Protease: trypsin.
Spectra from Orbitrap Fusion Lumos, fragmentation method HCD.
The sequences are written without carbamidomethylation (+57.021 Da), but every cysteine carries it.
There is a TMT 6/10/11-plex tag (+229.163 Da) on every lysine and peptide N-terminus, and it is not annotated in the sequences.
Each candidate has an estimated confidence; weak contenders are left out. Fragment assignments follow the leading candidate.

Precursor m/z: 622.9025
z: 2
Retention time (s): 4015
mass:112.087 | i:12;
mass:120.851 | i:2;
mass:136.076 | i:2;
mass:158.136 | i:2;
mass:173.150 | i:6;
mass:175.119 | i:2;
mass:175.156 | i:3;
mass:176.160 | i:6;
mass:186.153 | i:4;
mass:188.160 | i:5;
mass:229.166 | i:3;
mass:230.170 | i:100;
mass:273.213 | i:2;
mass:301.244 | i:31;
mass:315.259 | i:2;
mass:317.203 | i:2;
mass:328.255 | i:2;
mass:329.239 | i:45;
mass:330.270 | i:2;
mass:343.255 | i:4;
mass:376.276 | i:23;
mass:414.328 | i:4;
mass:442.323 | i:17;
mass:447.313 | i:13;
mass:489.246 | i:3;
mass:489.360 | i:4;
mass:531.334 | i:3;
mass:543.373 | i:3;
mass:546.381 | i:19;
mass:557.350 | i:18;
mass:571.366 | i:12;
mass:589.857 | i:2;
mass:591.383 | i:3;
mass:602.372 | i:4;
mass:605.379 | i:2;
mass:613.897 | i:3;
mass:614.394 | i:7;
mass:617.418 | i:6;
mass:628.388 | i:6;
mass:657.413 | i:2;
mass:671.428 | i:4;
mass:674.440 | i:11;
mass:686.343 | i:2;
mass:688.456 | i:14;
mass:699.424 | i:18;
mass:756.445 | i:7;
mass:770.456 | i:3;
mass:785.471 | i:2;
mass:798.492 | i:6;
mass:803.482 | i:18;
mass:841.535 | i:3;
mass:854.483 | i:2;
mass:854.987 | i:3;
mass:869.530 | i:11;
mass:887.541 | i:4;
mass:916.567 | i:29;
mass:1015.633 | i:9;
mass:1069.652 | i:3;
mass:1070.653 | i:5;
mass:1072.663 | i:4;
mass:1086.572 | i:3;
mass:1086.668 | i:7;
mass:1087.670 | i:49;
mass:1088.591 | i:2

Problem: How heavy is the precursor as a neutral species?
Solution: 1243.790 Da, found by subtracting 1.00728 from the m/z and multiplying the difference by 2.

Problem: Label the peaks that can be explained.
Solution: y1 +K 376.28, y2 +A 447.31, y3 +V 546.38, y4 +A 617.42, y5 +A 688.46, y6 +D 803.48, y7 +L 916.57, b1 +V 329.24, b2 +L 442.32, b3 +D 557.35, b4 +A 628.39, b5 +A 699.42, b6 +V 798.49, b7 +A 869.53, y5-17 671.43, y6-18 785.47, a1 301.24, a2 414.33, a7 841.54, prec-18^2+ 613.90, prec-17^2+ 614.39, cleaved tag 230.17

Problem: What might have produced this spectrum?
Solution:
1. VLDAAVAK, probability 0.99

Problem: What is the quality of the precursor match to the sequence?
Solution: Referenced to the computed m/z of 622.9026, the error is -0.1 ppm.

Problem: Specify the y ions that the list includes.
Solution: y1, y2, y3, y4, y5, y6 and y7.

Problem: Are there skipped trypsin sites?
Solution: No, none.